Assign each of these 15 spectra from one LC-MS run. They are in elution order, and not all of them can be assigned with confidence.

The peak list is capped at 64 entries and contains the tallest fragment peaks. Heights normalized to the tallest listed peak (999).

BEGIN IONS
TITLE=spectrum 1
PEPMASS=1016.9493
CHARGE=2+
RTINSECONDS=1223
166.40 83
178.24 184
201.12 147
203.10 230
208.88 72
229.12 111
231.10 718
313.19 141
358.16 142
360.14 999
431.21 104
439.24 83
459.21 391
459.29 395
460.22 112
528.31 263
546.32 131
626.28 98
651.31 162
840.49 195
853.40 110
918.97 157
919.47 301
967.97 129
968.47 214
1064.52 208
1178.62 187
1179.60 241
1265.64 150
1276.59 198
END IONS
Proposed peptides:
1. TEEVLSPDGS(ph)PSKS(ph)PSKK - moderate, 70%
2. TEEVLSPDGS(ph)PS(ph)KSPSKK - very weak, 15%
Explained peaks (best match):
* 201.12 = internal LS
* 203.10 = a2
* 229.12 = internal EV
* 231.10 = b2
* 313.19 = internal PSK
* 358.16 = internal EEV
* 360.14 = b3
* 431.21 = a4
* 459.21 = b4
* 459.29 = y4
* 528.31 = y5-H3PO4
* 840.49 = y8-H3PO4
* 853.40 = b8-H2O
* 1064.52 = y10-H3PO4
* 1276.59 = y12-H3PO4

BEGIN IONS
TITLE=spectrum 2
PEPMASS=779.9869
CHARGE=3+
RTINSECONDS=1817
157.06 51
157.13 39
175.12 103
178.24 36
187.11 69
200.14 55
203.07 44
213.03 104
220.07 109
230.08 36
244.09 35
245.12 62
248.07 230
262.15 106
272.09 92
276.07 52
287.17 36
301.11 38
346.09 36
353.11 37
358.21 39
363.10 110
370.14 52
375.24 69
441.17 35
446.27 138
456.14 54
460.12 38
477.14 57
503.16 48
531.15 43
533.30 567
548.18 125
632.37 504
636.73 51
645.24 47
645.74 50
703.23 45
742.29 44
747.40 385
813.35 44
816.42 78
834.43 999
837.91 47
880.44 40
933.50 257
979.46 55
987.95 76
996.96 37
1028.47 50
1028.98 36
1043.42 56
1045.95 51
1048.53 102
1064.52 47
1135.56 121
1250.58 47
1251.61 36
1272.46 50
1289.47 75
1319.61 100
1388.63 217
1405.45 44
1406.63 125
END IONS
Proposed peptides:
1. SC(cam)DNASAKSS(ph)DSDVSDVSAISR - moderate, 75%
2. SC(cam)DNASAKS(ph)SDSDVSDVSAISR - very weak, 20%
Explained peaks (best match):
* 175.12 = y1
* 187.11 = internal VS
* 200.14 = internal AK
* 203.07 = internal DS
* 220.07 = a2
* 230.08 = internal DN
* 245.12 = y2-NH3
* 248.07 = b2
* 262.15 = y2
* 276.07 = internal C(cam)D
* 287.17 = internal SAK
* 301.11 = internal DNA
* 358.21 = y3-NH3
* 363.10 = b3
* 375.24 = y3
* 446.27 = y4
* 460.12 = b4-NH3
* 477.14 = b4
* 531.15 = b5-NH3
* 533.30 = y5
* 548.18 = b5
* 632.37 = y6
* 703.23 = b13²⁺
* 747.40 = y7
* 816.42 = y8-H2O
* 834.43 = y8
* 933.50 = y9
* 996.96 = y20-H3PO4²⁺
* 1045.95 = y20²⁺
* 1048.53 = y10
* 1135.56 = y11
* 1250.58 = y12
* 1319.61 = y13-H3PO4
* 1405.45 = b13
* 1406.63 = y14-H3PO4

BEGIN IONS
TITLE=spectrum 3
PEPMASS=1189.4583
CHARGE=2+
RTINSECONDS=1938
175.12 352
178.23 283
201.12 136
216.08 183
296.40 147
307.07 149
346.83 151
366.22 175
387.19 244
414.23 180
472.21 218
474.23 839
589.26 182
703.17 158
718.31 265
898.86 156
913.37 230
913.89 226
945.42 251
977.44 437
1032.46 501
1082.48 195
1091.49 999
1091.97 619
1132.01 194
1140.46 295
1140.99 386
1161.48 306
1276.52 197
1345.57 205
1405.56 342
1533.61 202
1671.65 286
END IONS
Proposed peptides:
1. DLKGPS(ph)S(ph)QEDESGGLEDSPDR - very strong, 99%
Precursor mass error: +1.0 ppm
Explained intensity: 44%
Order taken from the database: D1-G4, P5-S7, G13-L15, P19-D20
Explained peaks:
* 175.12 = y1
* 201.12 = a2
* 387.19 = y3
* 414.23 = b4
* 474.23 = y4
* 589.26 = y5
* 718.31 = y6
* 945.42 = y9
* 1032.46 = y10
* 1140.46 = precursor-H3PO4²⁺
* 1161.48 = y11
* 1276.52 = y12
* 1405.56 = y13
* 1533.61 = y14

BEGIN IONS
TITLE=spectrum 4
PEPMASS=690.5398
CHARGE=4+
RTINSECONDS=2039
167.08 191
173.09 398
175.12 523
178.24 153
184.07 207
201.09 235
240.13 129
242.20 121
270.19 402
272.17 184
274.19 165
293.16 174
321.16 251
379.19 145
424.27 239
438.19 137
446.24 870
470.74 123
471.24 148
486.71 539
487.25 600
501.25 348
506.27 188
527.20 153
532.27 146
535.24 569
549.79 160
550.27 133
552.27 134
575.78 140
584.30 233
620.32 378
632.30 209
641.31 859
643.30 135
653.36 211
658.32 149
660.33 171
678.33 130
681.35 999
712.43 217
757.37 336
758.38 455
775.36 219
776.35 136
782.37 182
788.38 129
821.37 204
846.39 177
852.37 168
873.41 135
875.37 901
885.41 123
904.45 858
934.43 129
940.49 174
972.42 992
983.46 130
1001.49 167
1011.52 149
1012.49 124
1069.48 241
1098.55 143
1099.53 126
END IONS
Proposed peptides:
1. AEGYEKTDDVS(ph)EKTS(ph)LADQEEVR - very weak, 20%
2. AEGYEKT(ph)DDVS(ph)EKTSLADQEEVR - very weak, 15%
3. AEGYEKT(ph)DDVSEKTS(ph)LADQEEVR - very weak, 10%
4. AEGYEKTDDVS(ph)EKT(ph)SLADQEEVR - very weak, 10%
Explained peaks (best match):
* 173.09 = a2
* 175.12 = y1
* 201.09 = b2
* 274.19 = y2
* 471.24 = y8-H2O²⁺
* 532.27 = y4
* 643.30 = y5-NH3
* 660.33 = y5
* 678.33 = y11²⁺
* 775.36 = y6
* 846.39 = y7

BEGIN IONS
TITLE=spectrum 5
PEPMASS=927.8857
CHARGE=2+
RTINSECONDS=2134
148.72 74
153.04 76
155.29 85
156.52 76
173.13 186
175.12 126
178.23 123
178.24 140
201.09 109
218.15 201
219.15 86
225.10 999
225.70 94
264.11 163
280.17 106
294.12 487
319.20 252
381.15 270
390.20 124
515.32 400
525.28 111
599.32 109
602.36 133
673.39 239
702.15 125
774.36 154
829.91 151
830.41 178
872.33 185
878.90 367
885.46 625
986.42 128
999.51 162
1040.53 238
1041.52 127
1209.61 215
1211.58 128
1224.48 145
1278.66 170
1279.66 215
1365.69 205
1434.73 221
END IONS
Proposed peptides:
1. SHS(ph)SPS(ph)LNPDASPVTAK - weak, 60%
2. SHSS(ph)PS(ph)LNPDASPVTAK - very weak, 30%
3. SHS(ph)S(ph)PSLNPDASPVTAK - very weak, 5%
Explained peaks (best match):
* 218.15 = y2
* 225.10 = b2
* 294.12 = b3-H3PO4
* 319.20 = y3
* 381.15 = b4-H3PO4
* 515.32 = y5
* 602.36 = y6
* 673.39 = y7
* 872.33 = b8-H3PO4
* 878.90 = precursor-H3PO4²⁺
* 885.46 = y9
* 999.51 = y10
* 1278.66 = y13-H3PO4
* 1279.66 = y13-H3PO4 13C
* 1365.69 = y14-H3PO4

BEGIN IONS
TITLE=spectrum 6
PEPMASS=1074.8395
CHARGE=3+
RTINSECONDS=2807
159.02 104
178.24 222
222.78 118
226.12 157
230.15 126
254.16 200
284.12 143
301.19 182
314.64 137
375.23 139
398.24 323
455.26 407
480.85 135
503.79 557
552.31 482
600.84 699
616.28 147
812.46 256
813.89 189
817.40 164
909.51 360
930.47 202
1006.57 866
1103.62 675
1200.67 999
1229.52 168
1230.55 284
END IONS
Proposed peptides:
1. TKS(ph)KGSLEITESQS(ph)ADAEPPPPPKPDLSR - very weak, 10%
2. TKS(ph)KGSLEITES(ph)QSADAEPPPPPKPDLSR - very weak, 10%
3. TKSKGS(ph)LEITESQS(ph)ADAEPPPPPKPDLSR - very weak, 10%
4. TKSKGS(ph)LEITES(ph)QSADAEPPPPPKPDLSR - very weak, 10%
Explained peaks (best match):
* 230.15 = b2
* 375.23 = y3
* 455.26 = y8²⁺
* 503.79 = y9²⁺
* 552.31 = y10²⁺
* 600.84 = y11²⁺
* 812.46 = y7
* 909.51 = y8
* 1006.57 = y9
* 1103.62 = y10
* 1200.67 = y11

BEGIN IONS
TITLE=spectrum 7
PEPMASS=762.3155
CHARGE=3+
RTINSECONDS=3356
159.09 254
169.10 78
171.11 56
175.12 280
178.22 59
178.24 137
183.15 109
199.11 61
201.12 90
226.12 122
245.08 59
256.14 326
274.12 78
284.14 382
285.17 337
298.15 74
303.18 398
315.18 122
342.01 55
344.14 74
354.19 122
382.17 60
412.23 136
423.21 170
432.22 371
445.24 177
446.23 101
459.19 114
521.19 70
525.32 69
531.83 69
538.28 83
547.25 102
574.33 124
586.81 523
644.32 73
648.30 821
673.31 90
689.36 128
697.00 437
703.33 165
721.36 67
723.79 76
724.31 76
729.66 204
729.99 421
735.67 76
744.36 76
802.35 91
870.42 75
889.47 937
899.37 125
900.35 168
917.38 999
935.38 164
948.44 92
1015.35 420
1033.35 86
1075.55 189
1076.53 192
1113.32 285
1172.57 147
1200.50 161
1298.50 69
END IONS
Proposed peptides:
1. RQS(ph)S(ph)SYEDPWKITDEQR - weak, 45%
2. RQS(ph)SSY(ph)EDPWKITDEQR - very weak, 25%
3. RQS(ph)SS(ph)YEDPWKITDEQR - very weak, 10%
4. RQSS(ph)SY(ph)EDPWKITDEQR - very weak, 5%
Explained peaks (best match):
* 159.09 = imm. W
* 175.12 = y1
* 245.08 = internal ED
* 256.14 = internal PW-CO
* 284.14 = internal PW
* 285.17 = b2
* 303.18 = y2
* 315.18 = internal WK
* 354.19 = b3-H3PO4
* 412.23 = internal PWK
* 432.22 = y3
* 445.24 = y7²⁺
* 521.19 = b4-H3PO4
* 525.32 = internal PWKI
* 538.28 = y8²⁺
* 547.25 = y4
* 586.81 = y9²⁺
* 644.32 = y10²⁺
* 648.30 = y5
* 729.66 = precursor-H3PO4³⁺
* 729.99 = precursor-H3PO4³⁺ 13C
* 744.36 = y6-NH3
* 889.47 = y7
* 917.38 = y14²⁺
* 1015.35 = b8-H3PO4
* 1075.55 = y8
* 1113.32 = b8

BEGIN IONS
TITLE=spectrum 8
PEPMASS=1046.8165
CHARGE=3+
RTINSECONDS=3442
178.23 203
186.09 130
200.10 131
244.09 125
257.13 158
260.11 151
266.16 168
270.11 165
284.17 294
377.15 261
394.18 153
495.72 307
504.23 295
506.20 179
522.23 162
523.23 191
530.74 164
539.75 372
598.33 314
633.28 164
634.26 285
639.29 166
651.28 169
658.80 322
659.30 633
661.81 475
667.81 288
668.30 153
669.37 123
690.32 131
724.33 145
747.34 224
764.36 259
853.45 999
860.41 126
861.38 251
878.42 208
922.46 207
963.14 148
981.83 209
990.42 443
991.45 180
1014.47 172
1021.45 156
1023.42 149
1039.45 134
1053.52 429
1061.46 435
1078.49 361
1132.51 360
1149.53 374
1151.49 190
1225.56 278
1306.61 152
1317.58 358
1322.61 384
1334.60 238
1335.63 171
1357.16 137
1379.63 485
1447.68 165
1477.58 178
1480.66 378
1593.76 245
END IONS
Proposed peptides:
1. QQHEQLNEAAQGILTGPGDMS(ph)PSASQVHK - very strong, 99%
Precursor mass error: +1.3 ppm
Explained intensity: 85%
Order taken from the database: L14-D19, M20-S21, P22-S23, S25-V27, H28-K29
Explained peaks:
* 186.09 = internal QG
* 200.10 = internal AQ
* 244.09 = internal NE
* 257.13 = b2
* 266.16 = y2-H2O
* 270.11 = internal PGD
* 284.17 = y2
* 377.15 = b3-NH3
* 394.18 = b3
* 495.72 = b8-NH3²⁺
* 504.23 = b8²⁺
* 506.20 = b4-NH3
* 523.23 = b4
* 530.74 = b9-H2O²⁺
* 539.75 = b9²⁺
* 598.33 = y5
* 633.28 = b5-H2O
* 634.26 = b5-NH3
* 639.29 = b11²⁺
* 651.28 = b5
* 658.80 = b12-H2O²⁺
* 659.30 = b12-NH3²⁺
* 661.81 = y13-H3PO4²⁺
* 667.81 = b12²⁺
* 669.37 = y6
* 690.32 = y14-H3PO4²⁺
* 747.34 = b6-NH3
* 764.36 = b6
* 853.45 = y8
* 860.41 = b7-H2O
* 861.38 = b7-NH3
* 878.42 = b7
* 922.46 = y9-H3PO4
* 990.42 = b8-NH3
* 1053.52 = y10-H3PO4
* 1061.46 = b9-NH3
* 1078.49 = b9
* 1132.51 = b10-NH3
* 1149.53 = b10
* 1151.49 = y10
* 1225.56 = y12-H3PO4
* 1306.61 = a12
* 1317.58 = b12-NH3
* 1322.61 = y13-H3PO4
* 1334.60 = b12
* 1379.63 = y14-H3PO4
* 1447.68 = b13
* 1480.66 = y15-H3PO4
* 1593.76 = y16-H3PO4

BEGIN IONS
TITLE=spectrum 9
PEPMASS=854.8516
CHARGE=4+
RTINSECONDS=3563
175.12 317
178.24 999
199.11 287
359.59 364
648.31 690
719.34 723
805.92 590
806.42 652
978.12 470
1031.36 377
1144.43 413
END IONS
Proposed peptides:
1. RGSDAS(ph)DFDLLETQSAC(cam)SDTSESSAAGGQGSSR - very weak, 30%
2. RGS(ph)DASDFDLLETQSAC(cam)SDTSESSAAGGQGSSR - very weak, 30%
Explained peaks (best match):
* 175.12 = y1
* 648.31 = y7
* 719.34 = y8
* 1031.36 = b9
* 1144.43 = b10

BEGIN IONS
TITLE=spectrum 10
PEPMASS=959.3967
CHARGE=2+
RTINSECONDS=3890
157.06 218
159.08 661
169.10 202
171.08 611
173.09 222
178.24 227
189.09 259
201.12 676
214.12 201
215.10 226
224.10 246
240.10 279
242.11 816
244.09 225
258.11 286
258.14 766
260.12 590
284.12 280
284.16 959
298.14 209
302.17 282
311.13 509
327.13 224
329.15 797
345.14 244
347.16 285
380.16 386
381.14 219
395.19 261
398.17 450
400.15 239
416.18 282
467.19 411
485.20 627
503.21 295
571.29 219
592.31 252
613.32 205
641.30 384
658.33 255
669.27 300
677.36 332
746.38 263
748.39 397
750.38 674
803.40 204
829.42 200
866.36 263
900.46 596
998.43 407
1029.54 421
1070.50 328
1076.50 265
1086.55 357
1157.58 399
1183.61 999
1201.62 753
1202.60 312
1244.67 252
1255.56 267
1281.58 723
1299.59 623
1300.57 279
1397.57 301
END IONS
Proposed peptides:
1. SATSSSPGS(ph)PIHSLETS(ph)L - moderate, 65%
2. SATSSSPGS(ph)PIHSLET(ph)SL - very weak, 15%
3. SATSSSPGS(ph)PLHSLET(ph)SL - very weak, 15%
Explained peaks (best match):
* 159.08 = b2
* 201.12 = y2-H3PO4
* 242.11 = b3-H2O
* 260.12 = b3
* 302.17 = y3-H3PO4
* 329.15 = b4-H2O
* 347.16 = b4
* 400.15 = y3
* 416.18 = b5-H2O
* 503.21 = b6-H2O
* 669.27 = internal PGS(ph)PIH
* 677.36 = internal PIHSLE
* 866.36 = y7
* 1076.50 = y9
* 1299.59 = y12-H3PO4
* 1397.57 = y12

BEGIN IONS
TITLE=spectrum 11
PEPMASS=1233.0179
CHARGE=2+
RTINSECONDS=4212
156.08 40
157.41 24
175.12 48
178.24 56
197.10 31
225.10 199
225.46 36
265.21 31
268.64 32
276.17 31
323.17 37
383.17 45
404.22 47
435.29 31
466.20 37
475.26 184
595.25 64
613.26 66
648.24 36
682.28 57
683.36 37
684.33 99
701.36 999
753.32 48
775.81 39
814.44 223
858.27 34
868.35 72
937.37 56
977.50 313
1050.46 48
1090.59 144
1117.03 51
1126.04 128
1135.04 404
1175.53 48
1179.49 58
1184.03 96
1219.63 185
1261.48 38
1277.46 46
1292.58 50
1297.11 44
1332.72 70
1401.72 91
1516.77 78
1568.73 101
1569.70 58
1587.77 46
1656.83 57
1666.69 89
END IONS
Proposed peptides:
1. HSSATES(ph)ADS(ph)IEIYIPEAQTR - strong, 95%
Precursor mass error: +0.6 ppm
Explained intensity: 67%
Order taken from the database: H1-S2, S3-A4, T5-E6, S7-S10, P16-E17
Explained peaks:
* 175.12 = y1
* 197.10 = a2
* 225.10 = b2
* 276.17 = y2
* 383.17 = b4
* 404.22 = y3
* 466.20 = b5-H2O
* 475.26 = y4
* 595.25 = b6-H2O
* 613.26 = b6
* 682.28 = b7-H3PO4
* 684.33 = y6-NH3
* 701.36 = y6
* 753.32 = b8-H3PO4
* 814.44 = y7
* 868.35 = b9-H3PO4
* 977.50 = y8
* 1090.59 = y9
* 1184.03 = precursor-H3PO4²⁺
* 1219.63 = y10
* 1277.46 = b12-H3PO4
* 1332.72 = y11
* 1401.72 = y12-H3PO4
* 1516.77 = y13-H3PO4
* 1666.69 = b15-H3PO4

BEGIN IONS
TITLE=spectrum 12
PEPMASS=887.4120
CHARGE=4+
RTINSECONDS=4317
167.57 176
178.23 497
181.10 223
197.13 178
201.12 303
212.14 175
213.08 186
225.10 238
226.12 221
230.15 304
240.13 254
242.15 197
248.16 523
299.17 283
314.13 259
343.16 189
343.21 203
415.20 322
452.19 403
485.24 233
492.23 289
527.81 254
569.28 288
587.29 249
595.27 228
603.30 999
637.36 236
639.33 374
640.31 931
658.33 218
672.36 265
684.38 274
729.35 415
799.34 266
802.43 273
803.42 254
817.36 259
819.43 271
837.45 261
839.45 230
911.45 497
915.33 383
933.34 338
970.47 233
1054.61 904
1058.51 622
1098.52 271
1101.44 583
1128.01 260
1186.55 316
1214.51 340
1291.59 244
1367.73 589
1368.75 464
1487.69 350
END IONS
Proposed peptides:
1. HSGTS(ph)PQASPALLTEEGS(ph)PTAPTDPILKPEETK - weak, 40%
2. HSGTS(ph)PQAS(ph)PALLTEEGSPTAPTDPILKPEETK - very weak, 15%
3. HSGTSPQAS(ph)PALLTEEGS(ph)PTAPTDPILKPEETK - very weak, 10%
4. HSGTS(ph)PQASPALLT(ph)EEGSPTAPTDPILKPEETK - very weak, 10%
Explained peaks (best match):
* 225.10 = b2
* 230.15 = y2-H2O
* 248.16 = y2
* 314.13 = internal PTD
* 452.19 = b5-H3PO4
* 527.81 = y9²⁺
* 603.30 = y5
* 684.38 = y12²⁺
* 915.33 = b9-H2O
* 933.34 = b9
* 1054.61 = y9
* 1101.44 = b11
* 1214.51 = b12
* 1367.73 = y12

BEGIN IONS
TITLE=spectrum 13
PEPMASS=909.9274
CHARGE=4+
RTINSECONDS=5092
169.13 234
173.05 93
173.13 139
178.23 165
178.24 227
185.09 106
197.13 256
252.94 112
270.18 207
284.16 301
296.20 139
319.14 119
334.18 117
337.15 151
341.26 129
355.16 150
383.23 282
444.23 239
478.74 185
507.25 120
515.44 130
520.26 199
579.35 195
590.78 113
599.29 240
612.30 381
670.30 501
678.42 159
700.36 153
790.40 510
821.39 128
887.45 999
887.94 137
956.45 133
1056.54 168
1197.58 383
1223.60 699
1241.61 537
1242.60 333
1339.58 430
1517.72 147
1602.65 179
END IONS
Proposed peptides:
1. VGLVEDSPSTAGDGDDSPVVSLTVPS(ph)TSPPSSSGLSR - weak, 50%
2. VGLVEDSPSTAGDGDDSPVVSLTVPSTS(ph)PPSSSGLSR - very weak, 10%
Explained peaks (best match):
* 270.18 = b3
* 284.16 = internal SPV
* 296.20 = internal PVV
* 383.23 = internal SPVV
* 444.23 = y9²⁺
* 478.74 = y10-H2O²⁺
* 670.30 = y13²⁺
* 700.36 = b7
* 790.40 = y8
* 887.45 = y9
* 1241.61 = y13-H3PO4
* 1339.58 = y13

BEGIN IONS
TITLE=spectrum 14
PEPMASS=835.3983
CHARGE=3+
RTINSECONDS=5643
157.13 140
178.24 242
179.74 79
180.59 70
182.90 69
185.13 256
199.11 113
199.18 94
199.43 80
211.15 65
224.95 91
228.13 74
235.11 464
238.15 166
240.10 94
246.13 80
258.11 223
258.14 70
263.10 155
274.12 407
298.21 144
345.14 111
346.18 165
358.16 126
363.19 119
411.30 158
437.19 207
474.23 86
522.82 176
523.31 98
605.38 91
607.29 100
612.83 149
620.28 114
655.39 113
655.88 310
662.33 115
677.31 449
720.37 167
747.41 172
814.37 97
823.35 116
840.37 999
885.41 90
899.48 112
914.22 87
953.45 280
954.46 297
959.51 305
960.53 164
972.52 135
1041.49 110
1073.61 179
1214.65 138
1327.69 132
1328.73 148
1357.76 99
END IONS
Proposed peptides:
1. LALLIHNDS(ph)LTS(ph)LIYGEQSEK - weak, 40%
2. LALLIHNDS(ph)LT(ph)SLIYGEQSEK - very weak, 25%
3. LALLIHNDSLT(ph)S(ph)LIYGEQSEK - very weak, 20%
Explained peaks (best match):
* 157.13 = a2
* 185.13 = b2
* 246.13 = y4²⁺
* 258.14 = y2-H2O
* 298.21 = b3
* 345.14 = internal EQS
* 363.19 = y3
* 411.30 = b4
* 474.23 = y4-NH3
* 620.28 = y5
* 677.31 = y6
* 823.35 = y7-NH3
* 840.37 = y7
* 953.45 = y8
* 954.46 = y8 13C

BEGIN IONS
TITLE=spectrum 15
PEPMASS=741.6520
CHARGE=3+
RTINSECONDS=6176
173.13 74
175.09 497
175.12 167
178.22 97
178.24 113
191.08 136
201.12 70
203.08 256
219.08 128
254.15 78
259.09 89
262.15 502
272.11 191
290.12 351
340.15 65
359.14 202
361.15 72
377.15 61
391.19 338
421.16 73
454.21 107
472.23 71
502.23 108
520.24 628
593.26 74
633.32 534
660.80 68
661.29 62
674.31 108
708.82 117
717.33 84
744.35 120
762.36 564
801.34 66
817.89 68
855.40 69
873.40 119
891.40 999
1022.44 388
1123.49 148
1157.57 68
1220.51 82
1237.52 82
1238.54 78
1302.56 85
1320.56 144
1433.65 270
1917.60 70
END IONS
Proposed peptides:
1. AMSMASILT(ph)NTMEELEESR - strong, 90%
2. AMSMAS(ph)ILTNTMEELEESR - very weak, 10%
Precursor mass error: +1.6 ppm
Explained intensity: 82%
Order taken from the database: A1-M2, A5-T9
Explained peaks (best match):
* 173.13 = internal SI-CO
* 175.09 = a2
* 175.12 = y1
* 191.08 = internal MS-CO
* 201.12 = internal SI
* 203.08 = b2
* 219.08 = internal MS
* 259.09 = internal EE
* 262.15 = y2
* 272.11 = b3-H2O
* 290.12 = b3
* 377.15 = internal SMAS
* 391.19 = y3
* 421.16 = b4
* 502.23 = y4-H2O
* 520.24 = y4
* 633.32 = y5
* 674.31 = b7-H2O
* 717.33 = y12-H3PO4²⁺
* 744.35 = y6-H2O
* 762.36 = y6
* 873.40 = y7-H2O
* 891.40 = y7
* 1022.44 = y8
* 1123.49 = y9
* 1220.51 = y10-NH3
* 1237.52 = y10
* 1320.56 = y11-H3PO4
* 1433.65 = y12-H3PO4

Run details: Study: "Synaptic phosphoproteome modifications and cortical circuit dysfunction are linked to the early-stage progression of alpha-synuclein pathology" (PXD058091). Sample from Mus musculus. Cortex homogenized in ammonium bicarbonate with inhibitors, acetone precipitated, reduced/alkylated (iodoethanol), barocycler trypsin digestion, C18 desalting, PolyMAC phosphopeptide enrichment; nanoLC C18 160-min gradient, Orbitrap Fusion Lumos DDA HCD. The sample: strain: C57; material: sensorimotor cortex homogenate; treatment: alpha-synuclein preformed fibrils; time: 3 months post-injection; extract: phosphopeptide enrichment (PolyMAC). The enzyme used for digestion was trypsin. Spectra from Orbitrap Fusion Lumos, fragmentation method HCD.